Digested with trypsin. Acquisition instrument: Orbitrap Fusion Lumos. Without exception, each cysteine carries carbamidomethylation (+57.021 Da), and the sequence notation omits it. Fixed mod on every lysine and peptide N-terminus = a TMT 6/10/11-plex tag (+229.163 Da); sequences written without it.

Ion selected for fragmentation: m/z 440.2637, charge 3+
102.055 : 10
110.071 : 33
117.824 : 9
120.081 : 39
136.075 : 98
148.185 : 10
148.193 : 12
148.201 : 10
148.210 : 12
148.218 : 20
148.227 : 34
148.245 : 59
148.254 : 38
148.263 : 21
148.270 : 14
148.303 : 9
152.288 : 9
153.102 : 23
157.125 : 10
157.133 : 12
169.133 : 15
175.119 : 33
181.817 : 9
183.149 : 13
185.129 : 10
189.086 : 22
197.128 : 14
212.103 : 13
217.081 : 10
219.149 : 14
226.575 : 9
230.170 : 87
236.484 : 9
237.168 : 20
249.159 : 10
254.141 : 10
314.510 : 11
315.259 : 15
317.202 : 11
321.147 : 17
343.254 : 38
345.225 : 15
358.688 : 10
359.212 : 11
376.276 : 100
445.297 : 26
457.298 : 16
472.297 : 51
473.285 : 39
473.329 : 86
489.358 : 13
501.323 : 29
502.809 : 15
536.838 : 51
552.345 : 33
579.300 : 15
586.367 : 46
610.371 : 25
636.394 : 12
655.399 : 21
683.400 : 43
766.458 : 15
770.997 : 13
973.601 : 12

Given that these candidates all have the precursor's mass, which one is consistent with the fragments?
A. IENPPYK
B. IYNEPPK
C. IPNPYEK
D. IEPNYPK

Choose D, IEPNYPK.

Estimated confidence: probable, 95%
Interpreted peaks:
| m/z | ion |
|---|---|
| 376.276 | y1 |
| 473.329 | y2 |
| 237.168 | y2^2+ |
| 636.394 | y3 |
| 343.254 | b1 |
| 472.297 | b2 |
| 683.400 | b4 |
| 315.259 | a1 |
| 655.399 | a4 |
| 102.055 | immonium E |
| 136.075 | immonium Y |
| 230.170 | tag ion |